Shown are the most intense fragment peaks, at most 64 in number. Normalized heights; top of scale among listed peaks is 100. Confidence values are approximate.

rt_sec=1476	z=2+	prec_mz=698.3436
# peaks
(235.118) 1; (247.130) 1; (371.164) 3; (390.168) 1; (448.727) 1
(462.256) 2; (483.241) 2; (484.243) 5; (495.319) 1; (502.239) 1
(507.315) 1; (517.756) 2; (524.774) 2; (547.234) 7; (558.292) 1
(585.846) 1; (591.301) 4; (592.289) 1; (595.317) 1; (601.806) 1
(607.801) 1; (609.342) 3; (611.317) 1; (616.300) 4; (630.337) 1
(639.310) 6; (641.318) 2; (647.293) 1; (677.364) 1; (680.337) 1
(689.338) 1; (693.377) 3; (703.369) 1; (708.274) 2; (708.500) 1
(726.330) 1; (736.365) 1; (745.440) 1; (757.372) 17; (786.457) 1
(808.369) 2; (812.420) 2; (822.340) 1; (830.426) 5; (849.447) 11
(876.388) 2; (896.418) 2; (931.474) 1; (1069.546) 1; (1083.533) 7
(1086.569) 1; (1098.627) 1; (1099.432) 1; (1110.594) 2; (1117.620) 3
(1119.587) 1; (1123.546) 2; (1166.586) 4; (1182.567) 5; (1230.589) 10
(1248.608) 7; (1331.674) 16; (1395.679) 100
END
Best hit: DVSSIHPLPHM[+15.9949]F
Estimated confidence: 60%
Runners-up: DVSSIHPLPH[+15.9949]MF (5%); DVSSIHPLP[+15.9949]HMF (5%)
The peaks do not settle the modification site.
Observed mass: 1394.673 Da
Assigned peaks, taking the likeliest candidate: 1395.679 (p), 757.372 (y6), 849.447 (b8), 1230.589 (b11), 547.234 (y4), 639.310 (b6), 830.426 (y7-CH4SO), 484.243 (b5-H2O), 693.377 (y6-CH4SO), 611.317 (a6), 736.365 (b7), 689.338 (p-H2O++), 592.289 (internal PLPHM[+15.9949])

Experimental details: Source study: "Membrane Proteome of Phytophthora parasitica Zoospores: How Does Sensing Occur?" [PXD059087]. Source species: Phytophthora nicotianae. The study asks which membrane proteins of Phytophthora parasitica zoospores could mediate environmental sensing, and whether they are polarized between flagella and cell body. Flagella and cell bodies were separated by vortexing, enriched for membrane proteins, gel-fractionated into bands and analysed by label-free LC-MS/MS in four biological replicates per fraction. Flagella and cell bodies separated, membrane proteins enriched (Mem-PER kit), SDS-PAGE gel bands trypsin-digested, C18 desalted; nanoElute C18 Aurora column, timsTOF Pro, positive DDA-PASEF, PEAKS label-free quantification. The sample: material: zoospore flagella membrane fraction; time: zoospore stage; medium: V8 liquid medium, then 2% water agar for 7 days, zoospores released in water; extract: membrane-enriched (Mem-PER), SDS-PAGE gel band in-gel tryptic digest. Proteins were cut into peptides with trypsin. Instrument: timsTOF Pro.